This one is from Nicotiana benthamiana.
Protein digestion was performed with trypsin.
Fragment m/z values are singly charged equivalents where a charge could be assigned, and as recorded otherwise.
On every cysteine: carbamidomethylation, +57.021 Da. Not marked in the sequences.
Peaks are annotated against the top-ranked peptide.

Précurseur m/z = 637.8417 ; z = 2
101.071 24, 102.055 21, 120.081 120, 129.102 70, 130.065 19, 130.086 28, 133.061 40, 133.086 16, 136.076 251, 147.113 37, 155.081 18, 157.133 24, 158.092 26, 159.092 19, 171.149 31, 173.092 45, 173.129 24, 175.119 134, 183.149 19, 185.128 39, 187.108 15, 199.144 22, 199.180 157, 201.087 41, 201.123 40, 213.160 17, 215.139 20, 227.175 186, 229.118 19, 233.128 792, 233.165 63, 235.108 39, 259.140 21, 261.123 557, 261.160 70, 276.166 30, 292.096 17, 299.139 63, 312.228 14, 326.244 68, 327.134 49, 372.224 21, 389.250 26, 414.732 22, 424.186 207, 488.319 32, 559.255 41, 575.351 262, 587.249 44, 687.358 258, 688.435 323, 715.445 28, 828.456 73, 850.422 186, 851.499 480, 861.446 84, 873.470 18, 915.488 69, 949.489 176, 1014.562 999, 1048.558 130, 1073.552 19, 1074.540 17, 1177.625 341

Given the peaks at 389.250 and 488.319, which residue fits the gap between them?
Delta = 99.069; match: valine (V) (residue mass 99.068).

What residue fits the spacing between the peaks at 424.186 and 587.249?
Measured gap 163.063 versus residue mass 163.063: a match to tyrosine (Y).

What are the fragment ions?
175.119 [y1], 276.166 [y2], 389.250 [y3], 488.319 [y4], 575.351 [y5], 688.435 [y6], 851.499 [y7], 1014.562 [y8], 1177.625 [y9], 261.123 [b2], 424.186 [b3], 587.249 [b4], 158.092 [y1-NH3], 259.140 [y2-NH3], 372.224 [y3-NH3], 233.128 [a2], 559.255 [a4], 173.129 [int LS-CO], 187.108 [int SV], 201.123 [int LS], 213.160 [int VL], 215.139 [int LT], 299.139 [int YY-CO], 327.134 [int YY], 136.076 [imm(Y)]

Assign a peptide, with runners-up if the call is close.
PYYYLSVLTR
Match probability: 0.99

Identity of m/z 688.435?
For m/z 688.435, the assignment is y6: the last 6 residues (LSVLTR), charge 1+.

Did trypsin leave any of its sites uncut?
None present.

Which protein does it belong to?
Oxygen-evolving enhancer protein 2-2, chloroplastic (PSBP2, P18212, Nicotiana tabacum), residues 204 to 213; number of other genes with the same peptide: 5.

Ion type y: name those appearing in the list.
y1, y2, y3, y4, y5, y6, y7, y8 and y9.